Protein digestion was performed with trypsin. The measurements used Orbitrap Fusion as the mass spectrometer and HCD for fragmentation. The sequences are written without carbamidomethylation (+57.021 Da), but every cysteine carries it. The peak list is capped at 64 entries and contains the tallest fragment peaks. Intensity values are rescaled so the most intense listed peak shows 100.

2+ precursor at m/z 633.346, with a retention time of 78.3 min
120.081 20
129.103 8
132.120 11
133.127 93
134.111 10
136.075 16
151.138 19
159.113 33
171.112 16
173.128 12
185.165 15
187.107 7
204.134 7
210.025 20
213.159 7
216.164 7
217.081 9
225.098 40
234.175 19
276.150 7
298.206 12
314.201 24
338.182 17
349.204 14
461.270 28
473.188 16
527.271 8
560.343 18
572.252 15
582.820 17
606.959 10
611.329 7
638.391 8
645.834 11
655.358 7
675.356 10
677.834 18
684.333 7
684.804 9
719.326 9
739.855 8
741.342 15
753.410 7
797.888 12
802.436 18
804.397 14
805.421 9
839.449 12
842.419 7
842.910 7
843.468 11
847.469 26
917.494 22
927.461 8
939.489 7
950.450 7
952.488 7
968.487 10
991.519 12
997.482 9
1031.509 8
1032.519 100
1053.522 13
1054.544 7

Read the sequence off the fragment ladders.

The 2+ precursor ion, m/z 633.346, has neutral mass 1264.677 Da.

y series | from C-terminus | start H2O + H+ (19.018):
y1 151.138: +132.120 = K(+4.03)
y2 314.201: +163.063 = Y
y3 461.270: +147.069 = F
y4 560.343: +99.073 = V
y5 675.356: +115.013 = D
y6 804.397: +129.041 = E
y7 917.494: +113.097 = L/I
y8 1032.519: +115.025 = D
MH+ exceeds the last y ion by 233.17, corresponding to an open gap

b series | from N-terminus | start H+ (1.007):
b(n) 234.175: +233.168 = an open gap
b(n) 349.204: +115.029 = D
b(n) 805.421: +456.217 = an open gap
b(n) 952.488: +147.067 = F
The gap from the last b ion to the whole peptide (MH+, less water) is 295.19, which corresponds to an open gap

These steps get as far as [233.168 Da]DLEDVFYK[Label:2H(4)], leaving the gaps open. Read L as L or I.

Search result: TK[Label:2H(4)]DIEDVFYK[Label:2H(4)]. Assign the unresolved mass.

233.168 = TK[Label:2H(4)] (calculated 233.168)
The whole peptide comes to 1264.679 Da, against 1264.677 measured.

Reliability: 99%
Explained peaks:
y8: 1032.519
y1-H2O: 133.127
y3: 461.270
y2: 314.201
y7: 917.494
imm. F: 120.081
b2: 234.175
y1: 151.138
y4: 560.343
y9 2+: 582.820
y5 2+: 338.182
imm. Y: 136.075
int(DIED): 473.188
b3: 349.204
y6: 804.397
y5: 675.356
y1-NH3: 134.111
b7: 805.421
b2-H2O: 216.164
b8: 952.488